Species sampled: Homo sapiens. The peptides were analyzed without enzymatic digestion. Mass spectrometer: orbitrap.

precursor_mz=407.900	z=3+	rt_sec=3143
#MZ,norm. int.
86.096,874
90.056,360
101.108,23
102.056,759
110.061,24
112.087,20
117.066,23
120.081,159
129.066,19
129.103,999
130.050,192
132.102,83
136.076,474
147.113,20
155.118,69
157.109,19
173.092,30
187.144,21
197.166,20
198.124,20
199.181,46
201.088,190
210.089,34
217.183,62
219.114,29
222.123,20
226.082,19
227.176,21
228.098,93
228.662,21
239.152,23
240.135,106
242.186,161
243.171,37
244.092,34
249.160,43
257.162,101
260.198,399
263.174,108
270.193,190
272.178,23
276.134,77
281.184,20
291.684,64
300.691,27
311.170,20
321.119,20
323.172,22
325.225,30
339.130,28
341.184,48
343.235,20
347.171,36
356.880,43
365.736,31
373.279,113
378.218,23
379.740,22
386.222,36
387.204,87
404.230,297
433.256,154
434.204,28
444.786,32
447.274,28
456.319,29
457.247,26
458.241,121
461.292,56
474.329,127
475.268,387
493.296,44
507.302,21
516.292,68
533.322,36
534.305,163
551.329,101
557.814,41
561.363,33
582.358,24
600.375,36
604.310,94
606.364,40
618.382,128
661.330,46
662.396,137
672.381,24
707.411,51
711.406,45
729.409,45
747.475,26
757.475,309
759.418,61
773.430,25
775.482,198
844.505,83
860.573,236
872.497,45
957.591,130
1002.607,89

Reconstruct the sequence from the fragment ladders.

The precursor, m/z 407.900 with charge state 3+, has neutral mass 1220.678 Da.

The y ladder begins at 19.018 (water plus a proton) and is read from the C-terminus:
y1 132.102: +113.084 = L/I
y2 260.198: +128.096 = K
y3 373.279: +113.081 = L/I
y4 474.329: +101.050 = T
y5 561.363: +87.034 = S
y6 618.382: +57.019 = G
Between the last y ion and the whole peptide (MH+): 603.30 = an unassigned stretch

Here is the b series, read from the N-terminus and starting from a proton (1.007):
b2 257.162: +256.155 = possibly K + Q
b3 404.230: +147.068 = F
b4 475.268: +71.038 = A
b5 604.310: +129.042 = E
b6 661.330: +57.020 = G

What the steps support is (256.155 Da)FAEGSTLKL; they leave the rest open. L stands for leucine or isoleucine, which have the same mass.

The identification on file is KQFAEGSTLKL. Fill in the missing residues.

KQ weighs 256.154, for the gap of 256.155.
Whole peptide: calculated 1220.676 Da, measured 1220.678.

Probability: 99%
Annotated peaks:
- 86.096: imm L/I
- 101.108: a1
- 102.056: imm E
- 120.081: imm F
- 132.102: y1
- 187.144: y3++
- 228.662: y4-H2O++
- 239.152: b2-H2O
- 240.135: b2-NH3
- 242.186: y2-H2O
- 243.171: y2-NH3
- 257.162: b2
- 260.198: y2
- 272.178: y5-H2O++
- 281.184: y5++
- 300.691: y6-H2O++
- 325.225: internal-TLK-H2O
- 343.235: internal-TLK
- 347.171: internal-QFA
- 373.279: y3
- 386.222: b3-H2O
- 387.204: b3-NH3
- 404.230: b3
- 447.274: a4
- 456.319: y4-H2O
- 458.241: b4-NH3
- 474.329: y4
- 475.268: b4
- 561.363: y5
- 600.375: y6-H2O
- 604.310: b5
- 618.382: y6
- 661.330: b6
- 729.409: y7-H2O